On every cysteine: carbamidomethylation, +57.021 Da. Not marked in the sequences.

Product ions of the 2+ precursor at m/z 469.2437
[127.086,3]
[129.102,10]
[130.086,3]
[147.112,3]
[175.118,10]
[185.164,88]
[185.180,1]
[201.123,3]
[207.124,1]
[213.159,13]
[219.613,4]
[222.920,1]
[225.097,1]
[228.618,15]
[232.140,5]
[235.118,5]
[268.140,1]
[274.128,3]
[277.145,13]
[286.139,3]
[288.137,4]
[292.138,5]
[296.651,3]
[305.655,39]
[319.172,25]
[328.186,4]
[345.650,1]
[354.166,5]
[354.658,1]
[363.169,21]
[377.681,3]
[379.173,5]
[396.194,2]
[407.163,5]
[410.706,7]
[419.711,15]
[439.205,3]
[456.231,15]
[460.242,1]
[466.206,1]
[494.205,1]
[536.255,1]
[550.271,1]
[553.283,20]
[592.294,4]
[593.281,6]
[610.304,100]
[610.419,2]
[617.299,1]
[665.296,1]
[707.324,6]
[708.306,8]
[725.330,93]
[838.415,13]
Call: VIDGPHSGR (prob. 99%)
Modified residues: none
Formula: C39H64N14O13
Bonds covered: 8 of 8
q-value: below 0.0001
Taxon: Mus musculus
Order not shown by the fragments: none
What each peak is: 175.118 [y1] | 232.140 [y2] | 319.172 [y3] | 456.231 [y4] | 228.618 [y4++] | 553.283 [y5] | 277.145 [y5++] | 610.304 [y6] | 305.655 [y6++] | 725.330 [y7] | 363.169 [y7++] | 838.415 [y8] | 419.711 [y8++] | 213.159 [b2] | 328.186 [b3] | 439.205 [y4-NH3] | 219.613 [y4-H2O++] | 536.255 [y5-NH3] | 268.140 [y5-H2O++] | 592.294 [y6-H2O] | 593.281 [y6-NH3] | 296.651 [y6-H2O++] | 707.324 [y7-H2O] | 708.306 [y7-NH3] | 354.166 [y7-H2O++] | 354.658 [y7-NH3++] | 410.706 [y8-H2O++] | 185.164 [a2] | 460.242 [precursor-H2O++] | 207.124 [internal PH-CO] | 225.097 [internal HS] | 235.118 [internal PH] | 286.139 [internal IDG] | 292.138 [internal GPH] | 379.173 [internal GPHS] | 407.163 [internal DGPH]

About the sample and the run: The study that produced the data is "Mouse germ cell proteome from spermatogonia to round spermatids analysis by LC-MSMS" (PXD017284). This sample is of Mus musculus origin. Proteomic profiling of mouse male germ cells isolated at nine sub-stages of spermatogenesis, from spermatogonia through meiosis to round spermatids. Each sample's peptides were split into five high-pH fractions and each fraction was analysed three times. Experimental condition: material: male germ cells; time: round spermatids; fraction: fraction 1. The sample was digested using trypsin. The mass spectrometer used was Q Exactive HF, with HCD as the fragmentation method.